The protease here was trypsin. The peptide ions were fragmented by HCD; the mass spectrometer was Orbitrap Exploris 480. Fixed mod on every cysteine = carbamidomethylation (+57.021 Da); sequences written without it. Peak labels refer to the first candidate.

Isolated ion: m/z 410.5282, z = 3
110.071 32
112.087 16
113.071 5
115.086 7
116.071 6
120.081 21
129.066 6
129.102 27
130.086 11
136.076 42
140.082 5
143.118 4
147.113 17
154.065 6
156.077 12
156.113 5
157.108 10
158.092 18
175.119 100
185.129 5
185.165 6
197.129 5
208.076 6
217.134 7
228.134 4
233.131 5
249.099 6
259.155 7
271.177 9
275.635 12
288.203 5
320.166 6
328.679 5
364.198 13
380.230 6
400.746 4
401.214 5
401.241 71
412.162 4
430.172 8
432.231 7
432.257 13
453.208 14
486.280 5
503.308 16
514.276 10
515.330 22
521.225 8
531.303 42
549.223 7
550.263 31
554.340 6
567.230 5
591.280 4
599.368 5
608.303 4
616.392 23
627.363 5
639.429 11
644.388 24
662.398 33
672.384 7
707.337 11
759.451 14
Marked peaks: 110.071 imm. H, 112.087 imm. R-NH3, 136.076 imm. Y, 157.108 y1-H2O, 158.092 y1-NH3, 175.119 y1, 249.099 b2-H2O, 275.635 y4^2, 412.162 b3-H2O, 430.172 b3, 453.208 y3, 549.223 b4-H2O, 550.263 y4, 567.230 b4
First choice: EHYHLPYDR
Assignment confidence: 99%
PTMs: none
Intensity explained: 35%
Bond coverage: 5 of 8
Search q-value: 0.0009
Likely co-fragmented peptide: RFGAVLR, charge 2, m/z 409.75; its peaks: 288.203 y2, 515.330 y5, 531.303 b5, 644.388 b6, 662.398 y6